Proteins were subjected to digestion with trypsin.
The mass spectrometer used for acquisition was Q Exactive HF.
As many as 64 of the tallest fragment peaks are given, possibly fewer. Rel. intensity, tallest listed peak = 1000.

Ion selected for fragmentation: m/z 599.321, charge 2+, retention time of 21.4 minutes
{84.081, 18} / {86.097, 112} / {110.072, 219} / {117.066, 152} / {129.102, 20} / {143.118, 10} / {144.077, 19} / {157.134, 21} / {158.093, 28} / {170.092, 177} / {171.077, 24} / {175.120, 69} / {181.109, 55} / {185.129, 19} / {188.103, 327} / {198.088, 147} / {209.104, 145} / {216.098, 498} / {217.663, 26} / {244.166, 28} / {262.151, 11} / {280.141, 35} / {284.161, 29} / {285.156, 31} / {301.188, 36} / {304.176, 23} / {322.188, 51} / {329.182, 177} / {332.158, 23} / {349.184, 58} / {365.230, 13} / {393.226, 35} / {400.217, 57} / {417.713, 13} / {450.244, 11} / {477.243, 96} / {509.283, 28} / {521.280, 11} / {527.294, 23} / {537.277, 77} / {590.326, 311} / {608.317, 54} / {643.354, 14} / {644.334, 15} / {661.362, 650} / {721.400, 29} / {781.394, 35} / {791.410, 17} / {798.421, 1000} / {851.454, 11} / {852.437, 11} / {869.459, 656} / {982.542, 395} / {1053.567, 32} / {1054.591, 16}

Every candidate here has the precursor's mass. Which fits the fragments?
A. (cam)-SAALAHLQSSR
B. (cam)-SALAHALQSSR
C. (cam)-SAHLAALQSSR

Option B. b and y ions matched to peaks: 13 for A, 16 for B and 13 for C.

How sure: fairly high
Annotated peaks:
* 175.120 = y1 +R
* 262.151 = y2 +S
* 349.184 = y3 +S
* 477.243 = y4 +Q
* 590.326 = y5 +L
* 661.362 = y6 +A
* 798.421 = y7 +H
* 869.459 = y8 +A
* 982.542 = y9 +L
* 527.294 = y10 2+ +A
* 216.098 = b2 +(cam)-SA
* 329.182 = b3 +L
* 400.217 = b4 +A
* 537.277 = b5 +H
* 608.317 = b6 +A
* 721.400 = b7 +L
* 158.093 = y1-NH3
* 332.158 = y3-NH3
* 643.354 = y6-H2O
* 644.334 = y6-NH3
* 781.394 = y7-NH3
* 851.454 = y8-H2O
* 852.437 = y8-NH3
* 198.088 = b2-H2O
* 117.066 = a1
* 188.103 = a2
* 301.188 = a3
* 509.283 = a5
* 157.134 = int AL-CO
* 181.109 = int AH-CO
* 185.129 = int AL
* 209.104 = int AH
* 280.141 = int AHA
* 322.188 = int LAH
* 393.226 = int ALAH
* 450.244 = int HALQ
* 86.097 = imm. L/I
* 110.072 = imm. H